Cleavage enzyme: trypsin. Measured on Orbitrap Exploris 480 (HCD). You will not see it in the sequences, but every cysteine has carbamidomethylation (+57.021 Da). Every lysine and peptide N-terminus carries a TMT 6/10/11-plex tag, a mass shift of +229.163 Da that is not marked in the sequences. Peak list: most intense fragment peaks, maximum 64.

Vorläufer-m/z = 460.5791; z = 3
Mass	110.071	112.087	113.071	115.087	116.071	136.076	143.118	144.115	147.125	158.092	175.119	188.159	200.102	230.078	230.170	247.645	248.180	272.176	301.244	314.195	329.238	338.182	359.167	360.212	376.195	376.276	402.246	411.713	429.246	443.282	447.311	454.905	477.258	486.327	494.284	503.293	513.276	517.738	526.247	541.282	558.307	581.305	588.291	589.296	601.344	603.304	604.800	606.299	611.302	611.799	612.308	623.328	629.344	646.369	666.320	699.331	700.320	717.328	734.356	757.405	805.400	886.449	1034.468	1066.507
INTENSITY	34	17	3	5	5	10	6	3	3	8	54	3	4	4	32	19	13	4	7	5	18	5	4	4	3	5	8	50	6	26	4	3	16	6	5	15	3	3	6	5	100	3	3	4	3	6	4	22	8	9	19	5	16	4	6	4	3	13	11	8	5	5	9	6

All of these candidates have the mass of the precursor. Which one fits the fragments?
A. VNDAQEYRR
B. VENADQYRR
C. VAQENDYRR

Answer A: VNDAQEYRR.

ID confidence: very high
What each peak is: Imm-R-17 = 112.09, Imm-Y = 136.08, y(1)-17 = 158.09, y(1) = 175.12, internal-AQ = 200.10, internal-ND = 230.08, cleaved tag = 230.17, y(3)^2+ = 247.65, a(1) = 301.24, y(2)-17 = 314.20, b(1) = 329.24, y(5)^2+ = 376.20, y(6)^2+ = 411.71, b(2) = 443.28, precursor-17^3+ = 454.91, y(3)-17 = 477.26, y(3) = 494.28, y(8)-17^2+ = 517.74, y(8)^2+ = 526.25, b(3)-17 = 541.28, b(3) = 558.31, b(8)^2+ = 603.30, y(4)-17 = 606.30, y(4) = 623.33, b(4) = 629.34, y(5)-17 = 734.36, b(5) = 757.41, y(6)-17 = 805.40, b(6) = 886.45, y(8)-17 = 1034.47